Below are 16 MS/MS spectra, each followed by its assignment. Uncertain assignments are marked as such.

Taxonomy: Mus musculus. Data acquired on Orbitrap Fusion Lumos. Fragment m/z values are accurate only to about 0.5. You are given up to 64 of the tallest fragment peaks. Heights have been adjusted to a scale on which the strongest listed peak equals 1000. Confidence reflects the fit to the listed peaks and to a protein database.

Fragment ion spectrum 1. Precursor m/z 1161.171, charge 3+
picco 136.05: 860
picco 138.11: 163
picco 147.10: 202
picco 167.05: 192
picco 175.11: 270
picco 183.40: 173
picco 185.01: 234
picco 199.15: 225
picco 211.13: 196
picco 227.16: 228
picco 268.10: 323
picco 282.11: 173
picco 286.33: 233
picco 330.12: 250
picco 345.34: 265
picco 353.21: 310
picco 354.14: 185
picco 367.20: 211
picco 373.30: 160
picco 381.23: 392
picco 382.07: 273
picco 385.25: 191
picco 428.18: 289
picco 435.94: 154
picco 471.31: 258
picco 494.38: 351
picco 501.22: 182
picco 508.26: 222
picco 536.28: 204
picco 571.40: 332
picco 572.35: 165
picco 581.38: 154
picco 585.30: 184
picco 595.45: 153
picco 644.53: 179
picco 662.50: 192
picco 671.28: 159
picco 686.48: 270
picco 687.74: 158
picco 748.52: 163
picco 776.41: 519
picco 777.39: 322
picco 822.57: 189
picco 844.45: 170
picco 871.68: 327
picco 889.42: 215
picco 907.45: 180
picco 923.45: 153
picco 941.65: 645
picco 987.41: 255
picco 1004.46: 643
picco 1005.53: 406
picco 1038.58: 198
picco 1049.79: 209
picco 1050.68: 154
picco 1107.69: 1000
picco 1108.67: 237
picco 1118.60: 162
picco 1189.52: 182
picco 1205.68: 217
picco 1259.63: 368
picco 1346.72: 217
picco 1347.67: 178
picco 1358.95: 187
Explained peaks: no assignments
Interpretation: unassigned

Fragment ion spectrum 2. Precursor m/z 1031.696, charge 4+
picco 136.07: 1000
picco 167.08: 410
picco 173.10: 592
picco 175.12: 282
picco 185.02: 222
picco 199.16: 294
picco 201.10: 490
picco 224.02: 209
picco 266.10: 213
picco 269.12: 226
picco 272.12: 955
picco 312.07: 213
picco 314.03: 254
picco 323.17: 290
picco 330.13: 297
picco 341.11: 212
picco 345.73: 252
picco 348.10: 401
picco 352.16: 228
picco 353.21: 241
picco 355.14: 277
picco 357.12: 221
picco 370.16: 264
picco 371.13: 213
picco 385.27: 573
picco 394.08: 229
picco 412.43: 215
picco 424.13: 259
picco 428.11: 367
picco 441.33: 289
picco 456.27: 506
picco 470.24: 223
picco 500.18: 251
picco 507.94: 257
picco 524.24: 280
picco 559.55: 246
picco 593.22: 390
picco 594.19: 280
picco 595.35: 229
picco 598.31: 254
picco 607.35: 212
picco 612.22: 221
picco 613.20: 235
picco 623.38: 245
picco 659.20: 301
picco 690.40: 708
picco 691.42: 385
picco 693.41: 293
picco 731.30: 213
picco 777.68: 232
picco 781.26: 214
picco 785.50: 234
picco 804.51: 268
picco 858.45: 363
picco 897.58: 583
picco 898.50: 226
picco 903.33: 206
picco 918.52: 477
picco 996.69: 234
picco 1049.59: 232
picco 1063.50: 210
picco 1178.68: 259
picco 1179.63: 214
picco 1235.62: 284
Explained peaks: no assignments
Interpretation: unassigned

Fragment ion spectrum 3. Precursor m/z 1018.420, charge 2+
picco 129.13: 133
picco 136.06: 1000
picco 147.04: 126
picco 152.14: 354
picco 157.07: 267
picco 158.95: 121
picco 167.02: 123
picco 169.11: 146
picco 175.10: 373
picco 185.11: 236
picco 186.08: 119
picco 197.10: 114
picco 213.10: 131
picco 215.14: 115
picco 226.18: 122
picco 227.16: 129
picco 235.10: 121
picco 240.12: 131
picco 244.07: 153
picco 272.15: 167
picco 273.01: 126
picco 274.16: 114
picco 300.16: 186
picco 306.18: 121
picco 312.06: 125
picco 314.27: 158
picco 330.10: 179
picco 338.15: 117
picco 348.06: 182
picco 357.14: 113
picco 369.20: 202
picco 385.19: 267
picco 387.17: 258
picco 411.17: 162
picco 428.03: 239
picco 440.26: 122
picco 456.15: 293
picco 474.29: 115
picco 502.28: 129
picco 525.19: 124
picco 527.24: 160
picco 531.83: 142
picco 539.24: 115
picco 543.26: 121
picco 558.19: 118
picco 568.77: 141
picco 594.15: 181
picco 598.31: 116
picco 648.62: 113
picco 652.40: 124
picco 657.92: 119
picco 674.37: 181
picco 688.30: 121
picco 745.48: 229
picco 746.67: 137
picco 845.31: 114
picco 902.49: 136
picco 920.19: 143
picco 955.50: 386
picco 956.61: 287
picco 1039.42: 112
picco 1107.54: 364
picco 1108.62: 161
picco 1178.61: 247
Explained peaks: 955.50 (y(8)), 175.10 (y(1)), 456.15 (b(5)-H2O), 956.61 (y(8) iso1), 157.07 (a(2) or y(1)-H2O), 387.17 (b(4)), 185.11 (b(2)), 745.48 (y(6)), 369.20 (b(4)-H2O), 674.37 (y(5)), 272.15 (b(3)), 244.07 (a(3)), 568.77 (y(9) 2+), 746.67 (y(6) iso1), 167.02 (b(2)-H2O), 543.26 (b(6)-H3PO4), 474.29 (b(5))
Interpretation: SPSDSS[Phospho]TAST[Phospho]PIAEQIER
Certainty: 0.30
Alternatives: SPSDSST[Phospho]AST[Phospho]PIAEQIER, 0.25; SPSDSSTAS[Phospho]T[Phospho]PIAEQIER, 0.20; SPSDSS[Phospho]TAS[Phospho]TPIAEQIER, 0.10
Too few site-determining ions to place the modification firmly.

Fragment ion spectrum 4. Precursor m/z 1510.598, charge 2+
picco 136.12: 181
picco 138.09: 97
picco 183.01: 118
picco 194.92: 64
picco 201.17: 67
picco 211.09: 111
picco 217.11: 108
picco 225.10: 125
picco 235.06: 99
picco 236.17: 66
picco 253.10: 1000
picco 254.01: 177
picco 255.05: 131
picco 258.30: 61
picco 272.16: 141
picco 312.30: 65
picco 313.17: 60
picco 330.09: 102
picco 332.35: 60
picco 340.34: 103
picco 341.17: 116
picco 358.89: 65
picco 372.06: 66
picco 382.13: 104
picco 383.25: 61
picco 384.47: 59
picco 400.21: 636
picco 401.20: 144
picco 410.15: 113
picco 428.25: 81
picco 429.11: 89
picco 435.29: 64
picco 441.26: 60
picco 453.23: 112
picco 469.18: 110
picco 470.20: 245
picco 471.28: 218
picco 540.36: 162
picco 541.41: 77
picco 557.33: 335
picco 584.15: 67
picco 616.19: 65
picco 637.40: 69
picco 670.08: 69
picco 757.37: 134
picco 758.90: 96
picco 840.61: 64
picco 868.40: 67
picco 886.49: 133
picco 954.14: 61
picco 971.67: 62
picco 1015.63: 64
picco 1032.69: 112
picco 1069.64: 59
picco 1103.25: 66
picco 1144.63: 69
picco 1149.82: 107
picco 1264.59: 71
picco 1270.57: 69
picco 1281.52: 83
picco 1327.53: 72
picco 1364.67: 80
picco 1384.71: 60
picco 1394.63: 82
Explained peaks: no assignments
Interpretation: no reliable match

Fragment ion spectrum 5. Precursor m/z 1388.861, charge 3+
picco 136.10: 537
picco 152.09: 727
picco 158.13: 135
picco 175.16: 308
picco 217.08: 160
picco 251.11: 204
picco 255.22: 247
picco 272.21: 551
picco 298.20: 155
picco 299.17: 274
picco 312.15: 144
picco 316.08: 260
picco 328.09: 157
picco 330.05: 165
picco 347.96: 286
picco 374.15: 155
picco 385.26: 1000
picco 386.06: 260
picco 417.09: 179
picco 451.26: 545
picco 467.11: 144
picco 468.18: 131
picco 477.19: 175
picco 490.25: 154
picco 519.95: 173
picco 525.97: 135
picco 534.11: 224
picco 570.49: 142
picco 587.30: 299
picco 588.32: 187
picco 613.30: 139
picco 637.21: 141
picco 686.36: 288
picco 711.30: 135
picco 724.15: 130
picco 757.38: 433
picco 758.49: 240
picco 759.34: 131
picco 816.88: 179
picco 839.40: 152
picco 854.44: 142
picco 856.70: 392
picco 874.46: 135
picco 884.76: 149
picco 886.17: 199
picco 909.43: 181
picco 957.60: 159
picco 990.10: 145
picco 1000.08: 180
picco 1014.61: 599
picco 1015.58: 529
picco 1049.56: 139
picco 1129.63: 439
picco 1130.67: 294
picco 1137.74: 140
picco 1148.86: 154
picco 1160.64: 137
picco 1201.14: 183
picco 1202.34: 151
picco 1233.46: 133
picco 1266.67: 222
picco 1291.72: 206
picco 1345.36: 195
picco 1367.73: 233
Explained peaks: no assignments
Interpretation: unassigned

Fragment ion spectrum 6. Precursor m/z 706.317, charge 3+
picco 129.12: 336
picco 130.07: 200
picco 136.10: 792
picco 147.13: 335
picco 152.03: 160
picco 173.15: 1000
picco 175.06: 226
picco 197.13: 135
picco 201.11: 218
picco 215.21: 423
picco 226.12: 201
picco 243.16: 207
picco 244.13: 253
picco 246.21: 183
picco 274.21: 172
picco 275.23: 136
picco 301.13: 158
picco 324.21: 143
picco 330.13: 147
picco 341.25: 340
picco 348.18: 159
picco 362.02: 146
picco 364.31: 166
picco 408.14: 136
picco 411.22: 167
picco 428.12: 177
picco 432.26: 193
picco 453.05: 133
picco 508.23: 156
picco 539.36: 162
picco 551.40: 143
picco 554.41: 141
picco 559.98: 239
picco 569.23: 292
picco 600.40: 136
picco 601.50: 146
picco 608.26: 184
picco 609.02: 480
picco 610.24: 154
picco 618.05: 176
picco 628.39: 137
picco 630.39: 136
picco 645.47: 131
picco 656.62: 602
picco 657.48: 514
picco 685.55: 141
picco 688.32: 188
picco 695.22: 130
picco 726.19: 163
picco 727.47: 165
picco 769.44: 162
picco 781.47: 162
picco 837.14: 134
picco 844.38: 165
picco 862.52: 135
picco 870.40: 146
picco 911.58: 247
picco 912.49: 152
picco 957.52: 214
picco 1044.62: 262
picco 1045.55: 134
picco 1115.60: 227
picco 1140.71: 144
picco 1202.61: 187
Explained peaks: 173.15 (a(2)), 129.12 (y(1)-H2O), 147.13 (y(1)), 569.23 (y(5)), 1044.62 (y(10)), 1115.60 (y(11)), 201.11 (b(2)), 957.52 (y(9)), 432.26 (y(4)), 1202.61 (y(12)), 246.21 (y(2)), 769.44 (y(7)), 301.13 (a(3)), 870.40 (y(8)), 1045.55 (y(10) iso1), 645.47 (y(13) 2+)
Interpretation: SIQGS[Phospho]STSSSASSTLSHGEVK
Certainty: 0.35
Alternatives: SIQGSS[Phospho]TSSSASSTLSHGEVK, 0.25; SIQGSST[Phospho]SSSASSTLSHGEVK, 0.15; SIQGSSTS[Phospho]SSASSTLSHGEVK, 0.10
Too few site-determining ions to place the modification firmly.

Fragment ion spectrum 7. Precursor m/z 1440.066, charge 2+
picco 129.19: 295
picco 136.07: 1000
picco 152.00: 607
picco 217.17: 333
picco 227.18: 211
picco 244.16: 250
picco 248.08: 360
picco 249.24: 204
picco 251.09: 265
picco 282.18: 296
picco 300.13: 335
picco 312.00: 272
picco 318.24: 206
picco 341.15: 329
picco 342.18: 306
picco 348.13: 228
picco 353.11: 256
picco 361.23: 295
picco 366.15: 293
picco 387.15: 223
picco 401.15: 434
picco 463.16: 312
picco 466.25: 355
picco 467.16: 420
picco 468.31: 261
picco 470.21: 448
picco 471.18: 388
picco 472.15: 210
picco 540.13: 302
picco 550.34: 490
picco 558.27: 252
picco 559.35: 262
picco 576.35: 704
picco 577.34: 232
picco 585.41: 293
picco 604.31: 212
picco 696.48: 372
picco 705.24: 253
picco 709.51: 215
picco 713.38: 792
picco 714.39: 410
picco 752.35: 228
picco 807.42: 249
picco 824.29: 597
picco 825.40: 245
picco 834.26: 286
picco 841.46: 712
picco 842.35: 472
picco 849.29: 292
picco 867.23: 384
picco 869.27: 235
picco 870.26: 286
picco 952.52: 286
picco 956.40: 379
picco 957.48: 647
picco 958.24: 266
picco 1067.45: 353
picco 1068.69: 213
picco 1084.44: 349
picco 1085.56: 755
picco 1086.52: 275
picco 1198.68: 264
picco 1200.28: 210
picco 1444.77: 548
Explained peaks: no assignments
Interpretation: no peptide assigned

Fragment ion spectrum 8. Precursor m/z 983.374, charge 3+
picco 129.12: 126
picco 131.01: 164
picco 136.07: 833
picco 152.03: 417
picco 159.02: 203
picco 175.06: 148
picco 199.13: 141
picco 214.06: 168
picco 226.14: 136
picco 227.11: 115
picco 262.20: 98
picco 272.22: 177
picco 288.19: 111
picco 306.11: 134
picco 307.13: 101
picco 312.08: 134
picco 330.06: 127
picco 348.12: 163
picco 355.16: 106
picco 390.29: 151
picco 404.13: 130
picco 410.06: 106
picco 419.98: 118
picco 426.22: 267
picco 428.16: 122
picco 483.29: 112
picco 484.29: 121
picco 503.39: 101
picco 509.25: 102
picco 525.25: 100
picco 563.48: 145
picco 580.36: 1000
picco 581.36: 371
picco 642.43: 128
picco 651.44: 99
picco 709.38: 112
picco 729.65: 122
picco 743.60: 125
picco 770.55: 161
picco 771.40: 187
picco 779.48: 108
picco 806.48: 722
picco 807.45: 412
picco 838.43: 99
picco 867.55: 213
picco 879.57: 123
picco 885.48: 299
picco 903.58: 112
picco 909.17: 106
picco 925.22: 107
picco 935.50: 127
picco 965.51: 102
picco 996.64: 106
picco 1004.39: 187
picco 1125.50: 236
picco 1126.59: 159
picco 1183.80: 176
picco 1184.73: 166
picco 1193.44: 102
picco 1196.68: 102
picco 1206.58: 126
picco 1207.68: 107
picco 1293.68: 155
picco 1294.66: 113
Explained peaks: 580.36 (y(6)), 806.48 (y(8)), 807.45 (y(8) iso1), 581.36 (y(6) iso1), 426.22 (y(4)), 1125.50 (b(11)), 159.02 (b(2)), 771.40 (b(7)), 1004.39 (y(10)-H3PO4), 272.22 (y(2)), 131.01 (a(2)), 1126.59 (b(11) iso1), 175.06 (y(1)), 563.48 (b(11) 2+), 642.43 (b(6)), 935.50 (y(9)), 483.29 (y(5)), 709.38 (y(7)), 288.19 (b(3)), 355.16 (y(7) 2+), 1196.68 (b(12))
Interpretation: SAEPTREPGAEAES[Phospho]GS[Phospho]ES[Phospho]EPEPGPGPR isolated at M+1
Certainty: 0.99
Calculated mass: 2946.0995 Da

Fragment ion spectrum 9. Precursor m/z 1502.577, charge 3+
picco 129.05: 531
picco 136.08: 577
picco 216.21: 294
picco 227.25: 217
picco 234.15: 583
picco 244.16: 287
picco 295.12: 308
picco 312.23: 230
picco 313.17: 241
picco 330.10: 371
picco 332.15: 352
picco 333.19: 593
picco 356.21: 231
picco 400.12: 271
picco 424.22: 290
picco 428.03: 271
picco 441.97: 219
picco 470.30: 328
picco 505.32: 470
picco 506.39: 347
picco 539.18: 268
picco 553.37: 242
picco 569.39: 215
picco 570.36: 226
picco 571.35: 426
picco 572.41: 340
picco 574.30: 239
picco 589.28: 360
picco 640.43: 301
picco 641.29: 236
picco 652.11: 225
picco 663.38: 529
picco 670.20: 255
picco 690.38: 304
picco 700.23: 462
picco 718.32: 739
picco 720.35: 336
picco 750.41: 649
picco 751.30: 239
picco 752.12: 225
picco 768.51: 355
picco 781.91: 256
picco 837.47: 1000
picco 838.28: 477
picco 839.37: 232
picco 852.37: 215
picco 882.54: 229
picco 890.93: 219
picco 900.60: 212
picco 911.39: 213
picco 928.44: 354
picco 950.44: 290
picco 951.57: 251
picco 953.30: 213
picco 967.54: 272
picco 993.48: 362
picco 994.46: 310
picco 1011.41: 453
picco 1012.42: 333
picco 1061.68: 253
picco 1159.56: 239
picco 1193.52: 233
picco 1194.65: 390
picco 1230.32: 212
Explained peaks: no assignments
Interpretation: unknown

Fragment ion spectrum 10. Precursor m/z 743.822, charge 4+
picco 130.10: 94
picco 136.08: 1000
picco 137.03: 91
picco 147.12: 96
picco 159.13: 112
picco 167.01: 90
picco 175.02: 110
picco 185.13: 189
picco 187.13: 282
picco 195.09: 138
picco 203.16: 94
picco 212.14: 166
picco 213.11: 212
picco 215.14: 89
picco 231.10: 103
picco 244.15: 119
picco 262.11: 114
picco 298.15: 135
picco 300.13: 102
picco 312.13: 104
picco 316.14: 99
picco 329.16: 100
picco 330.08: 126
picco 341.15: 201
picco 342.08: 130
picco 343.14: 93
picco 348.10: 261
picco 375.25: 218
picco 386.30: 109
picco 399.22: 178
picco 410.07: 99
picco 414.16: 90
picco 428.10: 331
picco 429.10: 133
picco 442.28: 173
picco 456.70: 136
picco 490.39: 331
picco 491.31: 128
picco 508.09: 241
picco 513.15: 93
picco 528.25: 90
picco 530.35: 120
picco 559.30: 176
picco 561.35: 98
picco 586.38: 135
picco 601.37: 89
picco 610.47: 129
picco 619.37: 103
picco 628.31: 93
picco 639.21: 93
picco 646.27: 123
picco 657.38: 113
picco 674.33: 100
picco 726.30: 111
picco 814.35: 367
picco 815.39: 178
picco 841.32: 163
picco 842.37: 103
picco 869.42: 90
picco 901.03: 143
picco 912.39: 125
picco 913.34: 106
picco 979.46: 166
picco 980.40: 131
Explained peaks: no assignments
Interpretation: none found

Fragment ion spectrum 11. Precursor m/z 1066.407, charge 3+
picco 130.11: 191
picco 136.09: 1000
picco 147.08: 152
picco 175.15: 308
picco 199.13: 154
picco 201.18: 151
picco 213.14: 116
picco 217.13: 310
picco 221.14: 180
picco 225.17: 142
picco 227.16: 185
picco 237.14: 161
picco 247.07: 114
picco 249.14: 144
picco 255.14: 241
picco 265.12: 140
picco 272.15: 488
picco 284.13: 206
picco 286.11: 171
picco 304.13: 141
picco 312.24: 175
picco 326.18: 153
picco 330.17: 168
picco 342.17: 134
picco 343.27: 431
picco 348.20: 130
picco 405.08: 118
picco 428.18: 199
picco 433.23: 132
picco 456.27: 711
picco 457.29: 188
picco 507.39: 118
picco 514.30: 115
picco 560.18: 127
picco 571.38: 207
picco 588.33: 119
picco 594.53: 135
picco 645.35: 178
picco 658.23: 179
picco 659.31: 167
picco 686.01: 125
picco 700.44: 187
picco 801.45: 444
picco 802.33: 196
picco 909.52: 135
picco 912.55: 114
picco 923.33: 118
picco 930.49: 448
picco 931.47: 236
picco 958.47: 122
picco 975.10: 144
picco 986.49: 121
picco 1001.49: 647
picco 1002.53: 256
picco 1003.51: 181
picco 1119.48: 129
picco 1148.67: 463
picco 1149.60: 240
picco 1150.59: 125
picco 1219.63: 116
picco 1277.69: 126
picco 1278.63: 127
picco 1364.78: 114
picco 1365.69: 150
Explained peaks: 136.09 (imm Y), 456.27 (y(4)), 1001.49 (y(9)), 272.15 (y(2)), 1148.67 (y(10)), 930.49 (y(8)), 801.45 (y(7)), 343.27 (y(3)), 217.13 (b(2)), 175.15 (y(1)), 1002.53 (y(9) iso1), 255.14 (y(2)-NH3), 1149.60 (y(10) iso1), 931.47 (y(8) iso1), 571.38 (y(5)), 802.33 (y(7) iso1), 457.29 (y(4) iso1), 700.44 (y(6)), 286.11 (b(3)-H2O or y(5) 2+), 199.13 (b(2)-H2O), 326.18 (y(3)-NH3), 304.13 (b(3)), 1119.48 (b(9)), 1278.63 (y(11) iso1), 560.18 (b(9) 2+), 1277.69 (y(11)), 405.08 (b(4)), 514.30 (a(5)), 1364.78 (y(12))
Interpretation: TDSTHS[Phospho]S[Phospho]NESEYTFSSEFAETEDIAPR
Certainty: 0.30
Alternatives: TDSTHS[Phospho]SNESEYT[Phospho]FSSEFAETEDIAPR, 0.05; TDSTHSS[Phospho]NESEYT[Phospho]FSSEFAETEDIAPR, 0.05; TDSTHS[Phospho]SNESEYTFS[Phospho]SEFAETEDIAPR, 0.05
Too few site-determining ions to place the modification firmly.

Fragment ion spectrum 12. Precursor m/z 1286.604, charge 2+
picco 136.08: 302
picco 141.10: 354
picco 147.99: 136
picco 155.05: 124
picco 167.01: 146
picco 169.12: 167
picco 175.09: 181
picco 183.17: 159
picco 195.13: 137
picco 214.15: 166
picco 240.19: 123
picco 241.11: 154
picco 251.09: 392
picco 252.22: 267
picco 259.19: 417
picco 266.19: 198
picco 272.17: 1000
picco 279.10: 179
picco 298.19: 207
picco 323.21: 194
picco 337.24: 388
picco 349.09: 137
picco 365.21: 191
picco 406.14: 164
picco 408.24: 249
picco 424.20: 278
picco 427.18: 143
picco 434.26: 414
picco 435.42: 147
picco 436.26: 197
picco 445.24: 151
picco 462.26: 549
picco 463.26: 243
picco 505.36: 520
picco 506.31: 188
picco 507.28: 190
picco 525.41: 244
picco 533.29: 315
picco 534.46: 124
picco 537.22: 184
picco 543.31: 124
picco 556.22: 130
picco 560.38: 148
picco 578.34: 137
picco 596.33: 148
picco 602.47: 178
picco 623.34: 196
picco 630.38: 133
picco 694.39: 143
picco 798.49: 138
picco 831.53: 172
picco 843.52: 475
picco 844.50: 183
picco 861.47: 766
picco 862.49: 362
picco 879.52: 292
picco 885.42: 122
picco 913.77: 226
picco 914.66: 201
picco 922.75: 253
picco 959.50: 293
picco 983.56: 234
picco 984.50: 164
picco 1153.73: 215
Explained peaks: no assignments
Interpretation: none found

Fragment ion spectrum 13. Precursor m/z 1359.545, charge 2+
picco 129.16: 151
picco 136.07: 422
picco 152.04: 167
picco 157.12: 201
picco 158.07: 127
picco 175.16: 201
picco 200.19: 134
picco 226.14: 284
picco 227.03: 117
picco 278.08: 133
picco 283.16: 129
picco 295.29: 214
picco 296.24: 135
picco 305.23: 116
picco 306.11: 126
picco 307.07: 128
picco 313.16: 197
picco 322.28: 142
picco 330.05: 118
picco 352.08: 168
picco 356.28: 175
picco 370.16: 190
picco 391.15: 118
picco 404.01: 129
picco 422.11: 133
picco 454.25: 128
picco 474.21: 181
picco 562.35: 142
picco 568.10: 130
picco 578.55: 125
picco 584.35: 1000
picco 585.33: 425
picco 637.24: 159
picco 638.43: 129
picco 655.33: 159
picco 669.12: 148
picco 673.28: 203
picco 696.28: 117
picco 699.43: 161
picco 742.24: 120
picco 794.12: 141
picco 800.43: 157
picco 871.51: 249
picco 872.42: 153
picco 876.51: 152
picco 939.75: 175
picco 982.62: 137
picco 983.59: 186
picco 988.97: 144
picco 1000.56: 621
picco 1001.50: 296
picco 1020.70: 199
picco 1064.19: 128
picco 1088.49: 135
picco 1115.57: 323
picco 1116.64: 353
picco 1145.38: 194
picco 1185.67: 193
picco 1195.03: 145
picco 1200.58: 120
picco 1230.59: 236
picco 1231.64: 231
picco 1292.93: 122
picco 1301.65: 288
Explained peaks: no assignments
Interpretation: no confident match

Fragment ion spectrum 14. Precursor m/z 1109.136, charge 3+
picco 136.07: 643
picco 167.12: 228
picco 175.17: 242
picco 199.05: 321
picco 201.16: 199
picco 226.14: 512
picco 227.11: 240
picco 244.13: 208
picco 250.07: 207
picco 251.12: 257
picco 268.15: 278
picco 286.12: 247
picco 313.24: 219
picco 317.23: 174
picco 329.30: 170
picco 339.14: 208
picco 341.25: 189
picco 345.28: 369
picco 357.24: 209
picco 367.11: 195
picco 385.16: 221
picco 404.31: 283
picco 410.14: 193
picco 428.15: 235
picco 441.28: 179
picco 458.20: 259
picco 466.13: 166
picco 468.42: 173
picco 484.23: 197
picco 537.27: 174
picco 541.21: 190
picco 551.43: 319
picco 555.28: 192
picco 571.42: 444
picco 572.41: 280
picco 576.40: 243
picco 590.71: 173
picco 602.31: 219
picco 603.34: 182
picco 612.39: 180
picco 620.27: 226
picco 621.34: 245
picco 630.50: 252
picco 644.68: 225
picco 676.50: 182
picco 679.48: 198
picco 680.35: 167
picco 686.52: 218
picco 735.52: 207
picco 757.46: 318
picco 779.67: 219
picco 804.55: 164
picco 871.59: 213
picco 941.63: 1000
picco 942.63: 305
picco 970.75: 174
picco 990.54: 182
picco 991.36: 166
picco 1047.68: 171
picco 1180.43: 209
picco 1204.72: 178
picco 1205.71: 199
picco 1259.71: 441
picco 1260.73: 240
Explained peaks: no assignments
Interpretation: no peptide assigned

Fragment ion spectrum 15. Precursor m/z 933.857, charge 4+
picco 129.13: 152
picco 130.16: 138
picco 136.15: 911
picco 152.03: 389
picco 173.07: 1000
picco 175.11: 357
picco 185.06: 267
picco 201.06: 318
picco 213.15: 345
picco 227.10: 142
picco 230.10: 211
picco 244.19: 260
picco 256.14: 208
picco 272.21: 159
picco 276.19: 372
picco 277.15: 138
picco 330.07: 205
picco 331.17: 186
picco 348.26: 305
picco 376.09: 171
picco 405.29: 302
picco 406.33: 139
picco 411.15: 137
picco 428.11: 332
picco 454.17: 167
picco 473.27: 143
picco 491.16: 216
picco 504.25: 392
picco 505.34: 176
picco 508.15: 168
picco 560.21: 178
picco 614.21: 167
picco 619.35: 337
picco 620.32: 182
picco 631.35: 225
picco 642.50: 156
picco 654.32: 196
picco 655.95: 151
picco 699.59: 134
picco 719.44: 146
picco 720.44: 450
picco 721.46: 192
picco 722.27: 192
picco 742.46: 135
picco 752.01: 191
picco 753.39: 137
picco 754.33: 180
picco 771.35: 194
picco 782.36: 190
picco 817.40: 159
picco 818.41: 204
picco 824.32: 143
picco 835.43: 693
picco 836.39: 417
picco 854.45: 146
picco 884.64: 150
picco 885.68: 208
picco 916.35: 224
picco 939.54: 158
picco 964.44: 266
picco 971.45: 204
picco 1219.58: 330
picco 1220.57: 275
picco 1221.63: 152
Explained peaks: no assignments
Interpretation: unassigned

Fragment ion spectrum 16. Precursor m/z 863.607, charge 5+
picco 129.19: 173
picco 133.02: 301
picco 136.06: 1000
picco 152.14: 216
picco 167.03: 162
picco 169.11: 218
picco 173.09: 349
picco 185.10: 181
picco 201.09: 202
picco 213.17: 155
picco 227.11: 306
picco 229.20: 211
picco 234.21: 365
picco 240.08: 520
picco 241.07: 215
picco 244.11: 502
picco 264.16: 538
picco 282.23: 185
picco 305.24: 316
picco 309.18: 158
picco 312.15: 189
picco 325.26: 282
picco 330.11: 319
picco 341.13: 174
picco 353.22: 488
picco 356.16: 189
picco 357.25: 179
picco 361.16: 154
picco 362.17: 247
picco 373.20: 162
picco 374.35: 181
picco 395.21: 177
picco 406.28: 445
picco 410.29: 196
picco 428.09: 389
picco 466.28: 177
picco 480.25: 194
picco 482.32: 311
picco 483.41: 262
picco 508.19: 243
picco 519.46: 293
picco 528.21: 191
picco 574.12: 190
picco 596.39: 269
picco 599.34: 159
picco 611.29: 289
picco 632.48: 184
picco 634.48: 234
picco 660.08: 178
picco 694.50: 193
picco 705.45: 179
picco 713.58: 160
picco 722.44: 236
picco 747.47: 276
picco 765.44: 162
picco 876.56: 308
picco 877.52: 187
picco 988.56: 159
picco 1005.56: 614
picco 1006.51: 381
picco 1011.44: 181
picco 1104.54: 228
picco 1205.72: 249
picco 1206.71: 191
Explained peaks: no assignments
Interpretation: unassigned